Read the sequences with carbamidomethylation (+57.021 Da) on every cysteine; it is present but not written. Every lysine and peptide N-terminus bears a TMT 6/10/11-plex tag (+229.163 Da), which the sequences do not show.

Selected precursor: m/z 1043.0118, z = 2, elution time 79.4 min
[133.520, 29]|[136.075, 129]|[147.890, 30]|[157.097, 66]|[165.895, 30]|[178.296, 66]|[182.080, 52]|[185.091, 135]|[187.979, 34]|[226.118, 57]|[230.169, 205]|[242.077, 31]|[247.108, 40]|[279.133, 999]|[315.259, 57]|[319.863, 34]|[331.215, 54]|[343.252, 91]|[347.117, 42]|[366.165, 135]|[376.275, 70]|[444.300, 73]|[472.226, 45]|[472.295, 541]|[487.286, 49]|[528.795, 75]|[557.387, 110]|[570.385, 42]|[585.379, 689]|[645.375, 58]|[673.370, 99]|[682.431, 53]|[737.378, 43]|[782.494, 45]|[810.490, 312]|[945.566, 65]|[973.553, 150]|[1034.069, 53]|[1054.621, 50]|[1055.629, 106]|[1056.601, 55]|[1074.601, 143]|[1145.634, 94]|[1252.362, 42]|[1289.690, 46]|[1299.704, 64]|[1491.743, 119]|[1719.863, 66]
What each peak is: 182.080: y1 +Y | 279.133: y2 +P | 366.165: y3 +S | 343.252: b1 +L | 472.295: b2 +E | 585.379: b3 +L | 682.431: b4 +P | 810.490: b5 +Q | 973.553: b6 +Y | 1074.601: b7 +T | 1145.634: b8 +A | 1289.690: b10 +SG | 1491.743: b12 +SD | 1719.863: b14 +VE | 315.259: a1 | 444.300: a2 | 557.387: a3 | 782.494: a5 | 157.097: internal-SP-CO | 185.091: internal-SP | 226.118: internal-PQ | 347.117: internal-SGSD | 136.075: imm. Y | 230.169: tag ion
Leading candidate: LELPQYTASGSDVESPY
Match confidence: 99%
Modified residues: only the fixed ones
Theoretical neutral mass: 2084.0153 Da
Share of listed intensity explained: 78%
Backbone bonds with an ion: 13 of 16
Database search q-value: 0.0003
Protein: Laminin subunit beta-1 (Lamb1, P02469)
Order not fixed by the main ion series: S9-G10, S11-D12, V13-E14

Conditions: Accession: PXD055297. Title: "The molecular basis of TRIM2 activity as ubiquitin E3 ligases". The study covers Homo sapiens and Mus musculus. Sample details: method: TMT isobaric labelling, high pH reversed-phase fractionation, nanoLC-MS/MS DDA; fraction: fraction 10. Digestion of the proteins employed trypsin. Fragmentation was carried out by HCD.